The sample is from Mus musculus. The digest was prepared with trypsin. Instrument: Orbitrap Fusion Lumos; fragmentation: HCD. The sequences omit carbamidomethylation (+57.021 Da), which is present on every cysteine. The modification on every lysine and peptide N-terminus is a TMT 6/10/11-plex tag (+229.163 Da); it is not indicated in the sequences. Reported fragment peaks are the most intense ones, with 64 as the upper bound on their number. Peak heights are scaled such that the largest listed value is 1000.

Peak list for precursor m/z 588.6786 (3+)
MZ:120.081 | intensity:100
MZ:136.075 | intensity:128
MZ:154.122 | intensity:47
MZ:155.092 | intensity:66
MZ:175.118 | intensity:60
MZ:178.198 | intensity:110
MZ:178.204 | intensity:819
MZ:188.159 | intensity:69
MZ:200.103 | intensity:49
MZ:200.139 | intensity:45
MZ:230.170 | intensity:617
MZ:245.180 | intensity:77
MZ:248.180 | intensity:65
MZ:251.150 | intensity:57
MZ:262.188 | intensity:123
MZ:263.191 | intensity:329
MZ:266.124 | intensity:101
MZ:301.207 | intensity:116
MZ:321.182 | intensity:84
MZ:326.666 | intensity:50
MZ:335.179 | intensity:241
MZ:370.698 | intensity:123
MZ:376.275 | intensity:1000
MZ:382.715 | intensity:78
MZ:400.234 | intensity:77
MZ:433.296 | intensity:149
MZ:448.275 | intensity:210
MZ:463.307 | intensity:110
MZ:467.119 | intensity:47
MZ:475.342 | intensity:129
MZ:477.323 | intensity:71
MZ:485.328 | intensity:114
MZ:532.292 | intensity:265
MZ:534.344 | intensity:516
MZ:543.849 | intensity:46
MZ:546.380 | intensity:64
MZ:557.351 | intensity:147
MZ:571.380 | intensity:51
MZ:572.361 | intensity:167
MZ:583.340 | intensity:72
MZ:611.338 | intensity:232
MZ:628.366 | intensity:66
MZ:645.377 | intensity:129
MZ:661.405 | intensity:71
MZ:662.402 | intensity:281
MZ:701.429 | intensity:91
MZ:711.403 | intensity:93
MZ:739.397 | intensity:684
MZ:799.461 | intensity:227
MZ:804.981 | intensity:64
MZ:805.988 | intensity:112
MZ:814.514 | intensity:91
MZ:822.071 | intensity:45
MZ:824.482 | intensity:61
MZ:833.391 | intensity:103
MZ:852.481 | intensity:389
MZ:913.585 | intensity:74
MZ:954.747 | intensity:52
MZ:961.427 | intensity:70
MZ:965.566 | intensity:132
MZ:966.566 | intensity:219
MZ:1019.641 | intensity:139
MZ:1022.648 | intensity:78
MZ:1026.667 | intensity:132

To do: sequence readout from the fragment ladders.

At charge 3+, a precursor m/z of 588.6786 gives a neutral mass of 1763.014 Da.

Take water plus a proton (19.018) as the start and read the y series from the C-terminus:
y1 376.275: +357.257 = K(+229.16)
y2 477.323: +101.048 = T
y3 534.344: +57.021 = G
y4 662.402: +128.058 = Q
y5 799.461: +137.059 = H
Mass difference, last y ion to MH+: 964.56 = a stretch of undetermined residues

Reading the b ions from the N-terminus, with a proton (1.007) as the start:
b1 301.207: +300.200 = A with the terminal +229.16
b2 448.275: +147.068 = F
b3 611.338: +163.063 = Y
b4 739.397: +128.059 = Q
b5 852.481: +113.084 = L/I
b6 965.566: +113.085 = L/I

The peptide AFYQLIHQGTK is the match, with a theoretical mass of 1763.014 Da. Note that the steps do not separate L from I.

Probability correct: 99%
Peak assignments:
mz,ion
120.081,Imm-F
136.075,Imm-Y
230.170,whole tag
251.150,internal IH
266.124,internal HQ
301.207,b1
376.275,y1
400.234,y5²⁺
448.275,b2
477.323,y2
534.344,y3
583.340,a3
611.338,b3
645.377,y4-NH3
662.402,y4
711.403,a4
739.397,b4
799.461,y5
824.482,a5
852.481,b5
965.566,b6